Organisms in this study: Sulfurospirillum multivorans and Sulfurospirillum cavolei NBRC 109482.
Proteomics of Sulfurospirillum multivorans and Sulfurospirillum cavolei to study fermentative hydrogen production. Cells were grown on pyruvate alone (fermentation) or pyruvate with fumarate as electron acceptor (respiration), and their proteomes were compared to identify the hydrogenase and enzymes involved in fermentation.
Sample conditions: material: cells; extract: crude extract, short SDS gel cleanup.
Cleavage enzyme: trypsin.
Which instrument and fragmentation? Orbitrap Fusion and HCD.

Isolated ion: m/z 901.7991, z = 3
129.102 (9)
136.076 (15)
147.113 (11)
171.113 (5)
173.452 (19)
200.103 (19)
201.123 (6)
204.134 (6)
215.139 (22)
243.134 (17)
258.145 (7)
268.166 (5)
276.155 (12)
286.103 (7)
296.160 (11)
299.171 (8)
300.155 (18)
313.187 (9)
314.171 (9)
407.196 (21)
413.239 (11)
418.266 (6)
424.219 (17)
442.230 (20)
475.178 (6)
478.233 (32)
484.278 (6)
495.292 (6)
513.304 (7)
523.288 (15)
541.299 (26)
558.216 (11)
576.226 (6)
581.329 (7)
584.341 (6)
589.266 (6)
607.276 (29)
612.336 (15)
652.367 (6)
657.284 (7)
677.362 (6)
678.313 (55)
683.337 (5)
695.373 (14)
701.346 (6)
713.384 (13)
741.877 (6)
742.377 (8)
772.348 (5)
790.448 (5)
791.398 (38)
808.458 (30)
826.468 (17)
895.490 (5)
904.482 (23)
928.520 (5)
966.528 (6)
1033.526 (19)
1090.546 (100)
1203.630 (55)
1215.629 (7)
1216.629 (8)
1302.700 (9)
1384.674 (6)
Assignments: 129.102: y(1)-H2O, 147.113: y(1), 171.113: int(VA), 200.103: int(AQ), 201.123: int(IS), 215.139: a(2), 243.134: b(2), 258.145: y(2)-H2O, 276.155: y(2), 296.160: b(3)-H2O, 299.171: int(AQV), 300.155: int(IGE), 313.187: int(IAQ), 314.171: b(3), 407.196: y(3), 413.239: int(IGEL), 424.219: b(4)-H2O, 442.230: b(4), 478.233: y(4), 513.304: a(5), 523.288: b(5)-H2O, 541.299: b(5), 584.341: a(6), 589.266: y(5)-H2O, 607.276: y(5), 612.336: b(6), 678.313: y(6), 695.373: b(7)-H2O, 713.384: b(7), 791.398: y(7), 808.458: b(8)-H2O, 826.468: b(8), 895.490: b(9)-H2O, 904.482: y(8), 966.528: b(10)-H2O, 1033.526: y(9), 1090.546: y(10), 1203.630: y(11), 1302.700: y(12)
Assignment: EIAQVATISANSDTVIGELIAEAMEK
ID confidence: firm, 99%
Modifications: none
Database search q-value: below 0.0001
Protein: Chaperonin GroEL (groL, A0AA86AMM9)
Residues: 142-167
Species: Sulfurospirillum multivorans